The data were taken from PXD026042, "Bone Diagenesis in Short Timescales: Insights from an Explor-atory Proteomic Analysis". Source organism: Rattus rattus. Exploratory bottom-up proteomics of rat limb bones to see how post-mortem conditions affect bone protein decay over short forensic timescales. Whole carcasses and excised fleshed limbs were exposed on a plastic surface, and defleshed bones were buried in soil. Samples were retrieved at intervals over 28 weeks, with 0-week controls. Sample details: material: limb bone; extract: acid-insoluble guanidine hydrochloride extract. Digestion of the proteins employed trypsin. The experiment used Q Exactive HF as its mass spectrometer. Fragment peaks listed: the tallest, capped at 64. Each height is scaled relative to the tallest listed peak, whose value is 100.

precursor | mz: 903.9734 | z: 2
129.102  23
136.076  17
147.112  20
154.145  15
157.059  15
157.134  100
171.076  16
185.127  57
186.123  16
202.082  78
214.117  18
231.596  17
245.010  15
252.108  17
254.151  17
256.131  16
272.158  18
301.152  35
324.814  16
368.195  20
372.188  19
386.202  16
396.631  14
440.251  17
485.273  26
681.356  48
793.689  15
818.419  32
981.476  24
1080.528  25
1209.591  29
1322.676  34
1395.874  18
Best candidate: ALSNVIEVYHNYSGIK
Match confidence: very strong, 99%
Mods: none
Calculated monoisotopic mass: 1805.9312 Da
Mass error: +0.6 ppm
Backbone bonds with an ion: 10 of 15
Source protein: Protein S100-A8 (S100a8, P50115)
Protein positions: 8-23
Order taken from the database: A1-L2, N11-I15
Fragment assignments: 147.11 [y1] | 681.36 [y6] | 818.42 [y7] | 981.48 [y8] | 1080.53 [y9] | 1209.59 [y10] | 1322.68 [y11] | 185.13 [b2] | 272.16 [b3] | 386.20 [b4] | 485.27 [b5] | 129.10 [y1-H2O] | 254.15 [b3-H2O] | 368.20 [b4-H2O] | 157.13 [a2] | 186.12 [int(NV-CO)] | 202.08 [int(SN)] | 214.12 [int(NV)] | 252.11 [int(HN)] | 301.15 [int(SNV)] | 136.08 [imm(Y)]